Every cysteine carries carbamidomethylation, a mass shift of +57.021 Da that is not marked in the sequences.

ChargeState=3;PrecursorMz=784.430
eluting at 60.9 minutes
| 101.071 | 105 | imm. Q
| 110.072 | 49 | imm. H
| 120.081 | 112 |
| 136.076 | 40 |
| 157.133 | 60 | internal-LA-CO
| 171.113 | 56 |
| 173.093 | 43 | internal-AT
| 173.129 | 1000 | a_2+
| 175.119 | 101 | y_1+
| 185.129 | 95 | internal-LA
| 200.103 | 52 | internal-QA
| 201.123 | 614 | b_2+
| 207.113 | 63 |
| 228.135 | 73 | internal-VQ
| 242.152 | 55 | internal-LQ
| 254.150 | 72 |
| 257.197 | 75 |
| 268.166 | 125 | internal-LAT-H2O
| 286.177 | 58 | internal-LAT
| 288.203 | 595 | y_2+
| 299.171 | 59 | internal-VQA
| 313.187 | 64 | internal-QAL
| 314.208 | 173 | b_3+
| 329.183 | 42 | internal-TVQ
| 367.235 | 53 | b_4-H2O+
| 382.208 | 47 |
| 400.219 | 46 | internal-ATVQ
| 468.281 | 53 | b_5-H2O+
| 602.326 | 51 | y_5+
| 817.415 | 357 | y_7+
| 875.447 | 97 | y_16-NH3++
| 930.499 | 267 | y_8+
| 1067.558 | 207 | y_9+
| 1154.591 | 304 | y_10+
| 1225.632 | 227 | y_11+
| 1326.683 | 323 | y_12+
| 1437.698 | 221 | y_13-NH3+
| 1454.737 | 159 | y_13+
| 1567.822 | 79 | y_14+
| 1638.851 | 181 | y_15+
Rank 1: TVLATVQALQTASHLSQQADLR
Confidence: almost certain, 99%
Monoisotopic mass: 2350.2605 Da
Share of listed intensity explained: 93%
Cleavages seen: 14 of 21
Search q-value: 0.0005
Source protein: Dolichyl-diphosphooligosaccharide--protein glycosyltransferase subunit 2 (Rpn2, Q9DBG6)
Taxon: Mus musculus
Observed mass: 2350.268 Da
Peptide ends: one end was not made by the enzyme

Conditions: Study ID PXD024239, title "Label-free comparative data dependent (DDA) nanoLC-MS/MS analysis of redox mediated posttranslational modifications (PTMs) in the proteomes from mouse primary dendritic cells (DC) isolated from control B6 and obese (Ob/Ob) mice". The sample under study is from Mus musculus. The study asks whether obesity and type 2 diabetes-like metabolic conditions increase glycation, glycoxidation and carbonylation of proteins in antigen presenting cells. Dendritic cells were isolated from leptin-deficient Ob/Ob mice and age-matched C57BL/6 controls in biological triplicates, and label-free bottom-up proteomics mapped redox-mediated post-translational modifications. Splenic dendritic cells (Flt3-L expanded) lysed; reduced (TCEP), alkylated (iodoacetamide), digested with Lys-C, trypsin and Glu-C; C18 desalted. Easy nLC 1000, 120 min gradient, Q Exactive HF positive DDA top15 HCD; technical duplicates. Digestion enzyme: trypsin. Source instrument: Q Exactive HF.